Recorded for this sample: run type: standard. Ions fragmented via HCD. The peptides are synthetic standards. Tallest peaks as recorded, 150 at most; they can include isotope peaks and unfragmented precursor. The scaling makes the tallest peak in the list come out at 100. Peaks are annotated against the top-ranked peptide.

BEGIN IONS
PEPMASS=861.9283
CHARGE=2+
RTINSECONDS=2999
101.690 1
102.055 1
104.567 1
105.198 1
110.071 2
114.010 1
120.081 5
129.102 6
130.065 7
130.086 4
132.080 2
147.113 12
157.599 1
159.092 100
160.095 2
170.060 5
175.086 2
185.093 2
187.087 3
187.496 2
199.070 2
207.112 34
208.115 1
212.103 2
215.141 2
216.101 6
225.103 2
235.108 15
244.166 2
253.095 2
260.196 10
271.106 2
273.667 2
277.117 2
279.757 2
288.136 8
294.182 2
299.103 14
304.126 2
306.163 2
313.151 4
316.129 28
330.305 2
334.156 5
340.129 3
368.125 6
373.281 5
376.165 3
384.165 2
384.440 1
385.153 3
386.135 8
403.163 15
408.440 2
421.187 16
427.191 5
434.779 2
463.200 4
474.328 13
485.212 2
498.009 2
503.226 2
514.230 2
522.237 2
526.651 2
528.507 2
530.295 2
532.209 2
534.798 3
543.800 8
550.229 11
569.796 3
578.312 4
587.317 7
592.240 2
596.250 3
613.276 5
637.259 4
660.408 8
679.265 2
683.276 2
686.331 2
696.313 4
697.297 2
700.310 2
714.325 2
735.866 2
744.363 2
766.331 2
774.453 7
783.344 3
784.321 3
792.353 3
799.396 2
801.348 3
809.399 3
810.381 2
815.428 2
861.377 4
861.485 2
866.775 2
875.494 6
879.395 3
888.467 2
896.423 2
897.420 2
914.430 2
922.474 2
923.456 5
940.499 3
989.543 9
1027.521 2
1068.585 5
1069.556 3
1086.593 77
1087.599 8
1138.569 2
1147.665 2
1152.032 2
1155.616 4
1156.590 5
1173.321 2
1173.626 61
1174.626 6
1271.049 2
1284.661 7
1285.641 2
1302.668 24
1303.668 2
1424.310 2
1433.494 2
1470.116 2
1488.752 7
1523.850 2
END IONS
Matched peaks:
| m/z | ion |
|---|---|
| 147.113 | y1 +K |
| 260.196 | y2 +L |
| 373.281 | y3 +L |
| 474.328 | y4 +T |
| 660.408 | y5 +W |
| 774.453 | y6 +N |
| 875.494 | y7 +T |
| 989.543 | y8 +N |
| 1086.593 | y9 +P |
| 543.800 | y9 2+ |
| 1173.626 | y10 +S |
| 587.317 | y10 2+ |
| 1302.668 | y11 +E |
| 1488.752 | y12 +W |
| 235.108 | b2 +SF |
| 421.187 | b3 +W |
| 550.229 | b4 +E |
| 637.259 | b5 +S |
| 129.102 | y1-H2O |
| 130.086 | y1-NH3 |
| 1068.585 | y9-H2O |
| 534.798 | y9-H2O 2+ |
| 1155.616 | y10-H2O |
| 1156.590 | y10-NH3 |
| 578.312 | y10-H2O 2+ |
| 1284.661 | y11-H2O |
| 1285.641 | y11-NH3 |
| 735.866 | y12-H2O 2+ |
| 809.399 | y13-H2O 2+ |
| 207.112 | a2 |
| 522.237 | a4 |
| 185.093 | int SP |
| 212.103 | int PN |
| 215.141 | int TL |
| 288.136 | int WT |
| 306.163 | int FW-CO |
| 313.151 | int PNT |
| 316.129 | int WE |
| 334.156 | int FW |
| 385.153 | int WES-H2O |
| 403.163 | int WES |
| 427.191 | int PNTN |
| 463.200 | int FWE |
| 503.226 | int TNWT |
| 613.276 | int PNTNW |
| 102.055 | E immonium |
| 120.081 | F immonium |
| 159.092 | W immonium |
| 160.095 | W immonium isotope |
| 208.115 | a2 isotope |
| 1087.599 | y9 isotope |
| 1174.626 | y10 isotope |
| 1303.668 | y11 isotope |
Best candidate: SFWESPNTNWTLLK
Probability: 99%
Also possible: none
PTMs: none
Formula: C81H115N19O23
Calculated mass: 1721.8413 Da
Mass error: +0.4 ppm
Share of listed intensity explained: 75%
Cleavages seen: 12 of 13
Neutral mass: 1721.842 Da